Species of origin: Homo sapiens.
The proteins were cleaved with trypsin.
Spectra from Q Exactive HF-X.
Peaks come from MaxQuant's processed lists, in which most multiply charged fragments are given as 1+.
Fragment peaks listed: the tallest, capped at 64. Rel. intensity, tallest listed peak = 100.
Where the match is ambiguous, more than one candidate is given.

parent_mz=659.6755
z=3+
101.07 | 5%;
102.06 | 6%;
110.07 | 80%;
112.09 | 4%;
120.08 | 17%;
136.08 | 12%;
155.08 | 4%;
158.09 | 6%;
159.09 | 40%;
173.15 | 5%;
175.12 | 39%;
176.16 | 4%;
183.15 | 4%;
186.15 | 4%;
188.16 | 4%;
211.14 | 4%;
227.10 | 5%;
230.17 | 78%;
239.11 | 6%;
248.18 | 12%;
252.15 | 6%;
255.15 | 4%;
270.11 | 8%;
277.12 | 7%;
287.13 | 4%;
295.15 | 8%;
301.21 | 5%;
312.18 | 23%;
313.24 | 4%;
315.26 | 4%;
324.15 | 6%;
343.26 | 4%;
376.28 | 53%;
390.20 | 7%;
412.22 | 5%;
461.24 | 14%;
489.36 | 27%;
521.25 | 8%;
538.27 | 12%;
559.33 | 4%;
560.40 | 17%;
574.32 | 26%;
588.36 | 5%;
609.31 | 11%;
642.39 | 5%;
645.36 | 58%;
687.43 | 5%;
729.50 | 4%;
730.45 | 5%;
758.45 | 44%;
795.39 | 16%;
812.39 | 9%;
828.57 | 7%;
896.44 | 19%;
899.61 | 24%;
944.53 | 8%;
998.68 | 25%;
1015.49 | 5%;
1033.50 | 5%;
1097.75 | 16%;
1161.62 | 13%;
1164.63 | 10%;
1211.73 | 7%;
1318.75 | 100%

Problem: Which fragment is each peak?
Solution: imm(E) 102.06, imm(H) 110.07, imm(R-NH3) 112.09, y1-NH3 158.09, imm(W) 159.09, y1 175.12, PE internal 227.10, whole tag 230.17, HT internal 239.11, y2-NH3 295.15, y2 312.18, WH internal 324.15, b1 390.20, b2 461.24, y4-NH3 521.25, y4 538.27, b3 574.32, y5 609.31, b4 645.36, a5 730.45, b5 758.45, y6 795.39, y7 896.44, b6 944.53, y8-H2O 1015.49, y8 1033.50, b8-H2O 1164.63

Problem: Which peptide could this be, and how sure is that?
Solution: [+229.1629]-C[+57.0215]ALALWHTWAPEHR
Confidence: 99%

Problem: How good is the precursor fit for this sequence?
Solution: m/z (calc) = 659.6753; error = +0.2 ppm.

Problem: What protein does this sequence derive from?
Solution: Prolyl 3-hydroxylase 3 (P3H3, Q8IVL6), residues 667 to 680.